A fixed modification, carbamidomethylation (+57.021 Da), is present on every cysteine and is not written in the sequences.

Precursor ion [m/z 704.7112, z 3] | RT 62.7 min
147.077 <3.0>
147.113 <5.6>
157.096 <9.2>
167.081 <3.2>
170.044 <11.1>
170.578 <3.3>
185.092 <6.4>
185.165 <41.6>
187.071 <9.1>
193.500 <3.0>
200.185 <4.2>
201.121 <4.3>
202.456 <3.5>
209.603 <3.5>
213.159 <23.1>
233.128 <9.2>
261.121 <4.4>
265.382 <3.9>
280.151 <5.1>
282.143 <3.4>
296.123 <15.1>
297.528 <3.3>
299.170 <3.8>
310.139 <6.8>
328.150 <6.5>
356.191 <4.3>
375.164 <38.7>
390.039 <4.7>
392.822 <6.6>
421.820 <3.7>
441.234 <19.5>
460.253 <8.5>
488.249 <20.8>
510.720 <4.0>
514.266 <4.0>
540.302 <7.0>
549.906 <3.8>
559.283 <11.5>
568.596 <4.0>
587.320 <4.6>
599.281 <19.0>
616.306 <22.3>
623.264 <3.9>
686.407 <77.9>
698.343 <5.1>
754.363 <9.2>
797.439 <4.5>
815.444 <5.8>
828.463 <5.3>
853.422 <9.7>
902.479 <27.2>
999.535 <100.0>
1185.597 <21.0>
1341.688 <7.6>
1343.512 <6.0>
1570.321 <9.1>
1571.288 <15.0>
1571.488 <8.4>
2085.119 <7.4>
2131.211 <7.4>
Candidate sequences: {"IVPYNLAGVGEPSEPTELVK": 0.99}
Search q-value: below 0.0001 | Residues the ladder does not order: I1-V2, P3-N5, L6-A7, G10-E11, P15-V19
Fragment matches:
ion	m/z
y1+	147.113
int GV	157.096
int PS-H2O	167.081
int PS	185.092
a2+	185.165
int GE	187.071
b2+	213.159
int PY-CO	233.128
int PY	261.121
int NLA	299.170
int EPT-H2O	310.139
int EPT	328.150
int NLAG	356.191
int PYN	375.164
int PTEL	441.234
int PYNL	488.249
int PTELV	540.302
int PYNLA	559.283
b5+	587.320
int PYNLAG	616.306
y6+	686.407
y7-H2O+	797.439
y7+	815.444
b8+	828.463
y8+	902.479
y9+	999.535
y11+	1185.597
y13+	1341.688

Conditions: Origin (species): Schistosoma mansoni. Sample conditions: material: esophageal fragment of adult worm; time: adult, 45 days after mouse infection. Digestion of the proteins employed trypsin. Instrument | Q Exactive HF.